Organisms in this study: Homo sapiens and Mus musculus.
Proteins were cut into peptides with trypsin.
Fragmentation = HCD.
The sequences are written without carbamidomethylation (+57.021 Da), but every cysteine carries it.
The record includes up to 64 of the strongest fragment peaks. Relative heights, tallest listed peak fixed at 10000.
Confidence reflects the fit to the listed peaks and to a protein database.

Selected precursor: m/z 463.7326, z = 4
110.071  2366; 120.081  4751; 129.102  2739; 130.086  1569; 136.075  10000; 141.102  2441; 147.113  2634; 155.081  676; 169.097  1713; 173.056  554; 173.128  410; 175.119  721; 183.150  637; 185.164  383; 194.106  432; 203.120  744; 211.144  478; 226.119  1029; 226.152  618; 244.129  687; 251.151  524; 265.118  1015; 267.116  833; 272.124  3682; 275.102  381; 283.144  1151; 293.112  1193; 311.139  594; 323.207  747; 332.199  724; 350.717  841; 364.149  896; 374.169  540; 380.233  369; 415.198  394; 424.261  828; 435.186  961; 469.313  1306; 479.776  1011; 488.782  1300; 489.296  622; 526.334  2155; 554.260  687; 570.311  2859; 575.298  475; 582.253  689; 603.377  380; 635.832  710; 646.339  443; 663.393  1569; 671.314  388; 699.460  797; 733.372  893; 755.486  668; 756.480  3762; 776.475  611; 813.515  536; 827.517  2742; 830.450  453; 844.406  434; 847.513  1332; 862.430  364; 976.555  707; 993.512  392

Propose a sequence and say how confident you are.
1. DGVYFMYEALHGPPKK (99%)

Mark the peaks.
110.071 → H immonium
120.081 → F immonium
129.102 → y1-H2O
130.086 → y1-NH3
136.075 → Y immonium
147.113 → y1
155.081 → int(GP)
173.056 → b2
244.129 → a3
251.151 → int(LH)
265.118 → int(YE-CO)
272.124 → b3
275.102 → int(YE-H2O)
283.144 → int(YF-CO)
293.112 → int(YE)
311.139 → int(YF)
323.207 → int(PPK)
332.199 → y6²⁺
364.149 → int(YEA)
380.233 → y7-NH3²⁺
424.261 → y8²⁺
435.186 → b4
469.313 → y4
479.776 → y9-H2O²⁺
488.782 → y9²⁺
526.334 → y5
554.260 → a5
570.311 → y10²⁺
582.253 → b5
635.832 → y11²⁺
663.393 → y6
776.475 → y7
844.406 → b15-H2O²⁺
847.513 → y8
976.555 → y9

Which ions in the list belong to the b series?
b2, b3, b4 and b5.

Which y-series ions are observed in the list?
y1, y4, y5, y6, y7, y8, y9, y10 and y11.

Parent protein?
Adenylosuccinate synthetase isozyme 1 (ADSS1, Q8N142, Homo sapiens), residues 234 to 249 (shared; other genes: 1).

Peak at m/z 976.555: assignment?
m/z 976.555 represents y9, namely the last 9 residues (EALHGPPKK), charge 1+.